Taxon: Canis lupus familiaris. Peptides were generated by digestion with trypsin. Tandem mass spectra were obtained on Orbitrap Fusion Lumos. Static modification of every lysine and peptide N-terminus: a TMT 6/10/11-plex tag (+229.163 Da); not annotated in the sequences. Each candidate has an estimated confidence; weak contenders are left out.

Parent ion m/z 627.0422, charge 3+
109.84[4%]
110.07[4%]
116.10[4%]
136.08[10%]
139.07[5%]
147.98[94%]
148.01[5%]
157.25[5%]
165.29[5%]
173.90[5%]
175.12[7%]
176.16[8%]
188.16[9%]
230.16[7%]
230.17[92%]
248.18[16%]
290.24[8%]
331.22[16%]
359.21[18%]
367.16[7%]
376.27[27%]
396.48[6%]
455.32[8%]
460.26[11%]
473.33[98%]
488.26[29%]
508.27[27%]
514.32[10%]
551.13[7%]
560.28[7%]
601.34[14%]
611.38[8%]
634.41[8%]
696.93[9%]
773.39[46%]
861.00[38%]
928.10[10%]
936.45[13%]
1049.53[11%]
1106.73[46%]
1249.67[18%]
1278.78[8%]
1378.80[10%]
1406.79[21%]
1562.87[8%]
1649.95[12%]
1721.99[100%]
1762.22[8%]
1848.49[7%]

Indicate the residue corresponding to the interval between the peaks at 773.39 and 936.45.
The interval measures 163.06 and matches tyrosine (Y), residue mass 163.06.

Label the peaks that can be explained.
136.08 = Imm-Y, 230.17 = whole tag, 331.22 = a1, 359.21 = b1, 376.27 = y1, 455.32 = y2-H2O, 460.26 = a2, 473.33 = y2, 488.26 = b2, 601.34 = b3, 611.38 = y6(2+), 634.41 = int. YLK, 773.39 = b5, 936.45 = b6, 1049.53 = b7, 1106.73 = y5, 1278.78 = y7, 1378.80 = a8, 1406.79 = b8

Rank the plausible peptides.
#1 EELGDYLKPK: 0.99

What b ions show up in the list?
b1, b2, b3, b5, b6, b7 and b8.

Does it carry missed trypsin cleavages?
None present.

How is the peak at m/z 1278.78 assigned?
m/z 1278.78 corresponds to y7, i.e. the last 7 residues (GDYLKPK), charge 1+.